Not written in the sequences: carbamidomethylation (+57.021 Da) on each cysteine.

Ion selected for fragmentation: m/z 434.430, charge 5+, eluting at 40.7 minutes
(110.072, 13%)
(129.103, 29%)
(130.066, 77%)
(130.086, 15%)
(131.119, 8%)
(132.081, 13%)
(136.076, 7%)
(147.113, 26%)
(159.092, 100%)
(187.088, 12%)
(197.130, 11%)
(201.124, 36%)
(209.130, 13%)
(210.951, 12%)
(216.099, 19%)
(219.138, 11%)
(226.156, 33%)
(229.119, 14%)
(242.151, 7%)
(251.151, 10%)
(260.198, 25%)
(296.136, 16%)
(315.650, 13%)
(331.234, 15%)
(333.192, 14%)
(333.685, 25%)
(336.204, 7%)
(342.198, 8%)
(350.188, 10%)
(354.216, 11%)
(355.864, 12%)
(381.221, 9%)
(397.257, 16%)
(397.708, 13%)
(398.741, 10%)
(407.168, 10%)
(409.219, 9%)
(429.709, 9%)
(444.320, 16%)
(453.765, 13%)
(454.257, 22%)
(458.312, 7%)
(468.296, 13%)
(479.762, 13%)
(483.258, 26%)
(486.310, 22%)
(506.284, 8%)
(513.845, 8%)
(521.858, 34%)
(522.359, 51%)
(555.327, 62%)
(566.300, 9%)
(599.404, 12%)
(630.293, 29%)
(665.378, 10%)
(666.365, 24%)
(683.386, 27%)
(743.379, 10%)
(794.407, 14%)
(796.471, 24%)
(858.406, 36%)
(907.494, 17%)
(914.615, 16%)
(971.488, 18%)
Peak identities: 147.113 (y1 +K); 260.198 (y2 +L); 397.257 (y3 +H); 468.296 (y4 +A); 555.327 (y5 +S); 683.386 (y6 +Q); 342.198 (y6²⁺); 796.471 (y7 +L); 398.741 (y7²⁺); 506.284 (y9²⁺ +SQ); 226.156 (b2 +KP); 354.216 (b3 +Q); 483.258 (b4 +E); 630.293 (b5 +M(+15.99)); 315.650 (b5²⁺); 743.379 (b6 +I); 858.406 (b7 +D); 429.709 (b7²⁺); 971.488 (b8 +I); 129.103 (y1-H2O); 130.086 (y1-NH3); 665.378 (y6-H2O); 666.365 (y6-NH3); 333.192 (y6-H2O²⁺); 333.685 (y6-NH3²⁺); 453.765 (y8-H2O²⁺); 454.257 (y8-NH3²⁺); 209.130 (b2-NH3); 336.204 (b3-H2O); 794.407 (b7-CH4SO); 907.494 (b8-CH4SO); 201.124 (int(ID-CO)); 216.099 (int(SQ)); 229.119 (int(ID)); 242.151 (int(QL)); 251.151 (int(HL)); 296.136 (int(SAH)); 409.219 (int(SAHL)); 110.072 (imm. H); 159.092 (imm. W)
ID: KPQEM(+15.99)IDIWSQLQSAHLK (prob. 99%)
Mods: oxidation on M5; Chemical formula: C96H154N26O29S; Protein: N-acetyllactosaminide beta-1,3-N-acetylglucosaminyltransferase 2 (B3GNT2, Q9NY97); Position in protein: 379-396; Organism: Homo sapiens; Measured neutral mass: 2167.114 Da; Residues the ladder does not order: K1-P2, S10-Q11

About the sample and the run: The sample material stems from Homo sapiens. The proteins were cleaved with trypsin. Note that fragmentation was by HCD.